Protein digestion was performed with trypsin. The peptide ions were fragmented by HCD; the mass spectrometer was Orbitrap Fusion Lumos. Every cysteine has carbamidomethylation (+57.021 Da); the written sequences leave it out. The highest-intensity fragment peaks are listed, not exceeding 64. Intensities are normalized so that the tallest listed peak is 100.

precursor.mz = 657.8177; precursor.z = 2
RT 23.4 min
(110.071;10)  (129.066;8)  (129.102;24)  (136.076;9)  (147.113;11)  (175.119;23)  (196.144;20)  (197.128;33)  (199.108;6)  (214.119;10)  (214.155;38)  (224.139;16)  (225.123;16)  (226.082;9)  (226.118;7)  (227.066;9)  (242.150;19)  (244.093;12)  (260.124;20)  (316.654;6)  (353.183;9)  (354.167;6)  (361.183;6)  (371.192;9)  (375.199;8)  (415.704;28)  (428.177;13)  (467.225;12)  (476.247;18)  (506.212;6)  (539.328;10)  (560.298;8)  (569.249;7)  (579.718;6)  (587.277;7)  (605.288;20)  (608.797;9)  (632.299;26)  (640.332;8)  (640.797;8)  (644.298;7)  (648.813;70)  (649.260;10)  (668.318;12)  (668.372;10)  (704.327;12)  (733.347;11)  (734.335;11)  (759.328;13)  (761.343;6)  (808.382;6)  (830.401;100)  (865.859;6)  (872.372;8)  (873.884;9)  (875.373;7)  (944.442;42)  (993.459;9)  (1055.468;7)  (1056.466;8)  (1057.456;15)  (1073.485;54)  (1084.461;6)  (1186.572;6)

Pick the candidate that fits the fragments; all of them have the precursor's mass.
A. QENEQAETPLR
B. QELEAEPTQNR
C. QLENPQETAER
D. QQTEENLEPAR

Choose C, QLENPQETAER. b and y ions matched: 2 for A, 4 for B, 12 for C and 2 for D.

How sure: very high
Matched peaks:
175.119,y1
214.155,a2
224.139,b2-H2O
225.123,b2-NH3
226.082,int. EN-H2O
226.118,int. PQ
242.150,b2
244.093,int. EN
353.183,b3-H2O
354.167,b3-NH3
371.192,b3
375.199,y3
415.704,y7^2
467.225,b4-H2O
476.247,y4
587.277,y5-H2O
605.288,y5
648.813,precursor-H2O^2
733.347,y6
830.401,y7
944.442,y8
993.459,b9-H2O
1055.468,y9-H2O
1056.466,y9-NH3
1073.485,y9
1186.572,y10